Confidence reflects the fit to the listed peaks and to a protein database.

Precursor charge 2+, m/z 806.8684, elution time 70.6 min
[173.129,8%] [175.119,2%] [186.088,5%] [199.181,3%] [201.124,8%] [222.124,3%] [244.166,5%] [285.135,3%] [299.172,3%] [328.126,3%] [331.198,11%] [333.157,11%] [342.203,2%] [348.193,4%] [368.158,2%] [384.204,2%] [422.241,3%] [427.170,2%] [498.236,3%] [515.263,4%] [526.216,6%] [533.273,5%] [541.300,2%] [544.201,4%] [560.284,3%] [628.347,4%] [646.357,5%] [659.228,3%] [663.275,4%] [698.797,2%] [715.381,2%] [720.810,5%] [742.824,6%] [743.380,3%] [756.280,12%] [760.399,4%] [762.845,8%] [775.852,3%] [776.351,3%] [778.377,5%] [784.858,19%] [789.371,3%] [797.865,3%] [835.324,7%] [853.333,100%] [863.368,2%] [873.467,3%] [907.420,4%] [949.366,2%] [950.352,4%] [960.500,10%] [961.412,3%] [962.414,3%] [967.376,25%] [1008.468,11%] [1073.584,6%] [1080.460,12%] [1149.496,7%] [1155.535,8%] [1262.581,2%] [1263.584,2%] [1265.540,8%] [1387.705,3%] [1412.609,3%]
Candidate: SLFGQLNPPDTDHGD
Reliability: 99%
Could also be: n/a
Chemical formula: C69H101N19O26
Monoisotopic mass: 1611.7165 Da
Mass error: +3.6 ppm
Explained intensity: 62%
Bond coverage: 9 of 14
Species: Cricetulus griseus
Annotation:
a2: 173.129
internal GQ: 186.088
b2: 201.124
internal GQL: 299.172
y3: 328.126
internal FGQ: 333.157
b3: 348.193
internal LNPP: 422.241
y8++: 427.170
b5-H2O: 515.263
internal PPDTD: 526.216
b5: 533.273
y5: 544.201
b6-H2O: 628.347
b6: 646.357
y6: 659.228
internal PPDTDH: 663.275
b7-NH3: 743.380
y7: 756.280
b7: 760.399
precursor-H2O++: 797.865
y8-H2O: 835.324
y8: 853.333
y9-H2O: 949.366
y9-NH3: 950.352
y9: 967.376
y10: 1080.460
y12: 1265.540
y13: 1412.609
Likely co-fragmented peptide: FHVGSYGDTGQLFTESC(+57.02)SISPK, 3+, precursor 806.38. Ions: y2 244.166, b2 285.135, y3 331.198, b3 384.204, y7 778.377, b8 863.368, y8 907.420, y9 1008.468, b11 1149.496, y10 1155.535, b12 1262.581

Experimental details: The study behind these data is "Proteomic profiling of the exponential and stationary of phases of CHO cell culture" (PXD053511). The sample derives from Cricetulus griseus. Sample conditions: strain: CHO-K1GS (non-antibody producing); material: cell pellet; medium: CD FortiCHO with 4 mM L-glutamine; treatment: cycloheximide before harvest; dose: 100 µg/ml for 5 min; time: 96 h (exponential phase). Proteins were subjected to digestion with trypsin. Mass spectrometer: Orbitrap Eclipse. Fragmentation method: HCD.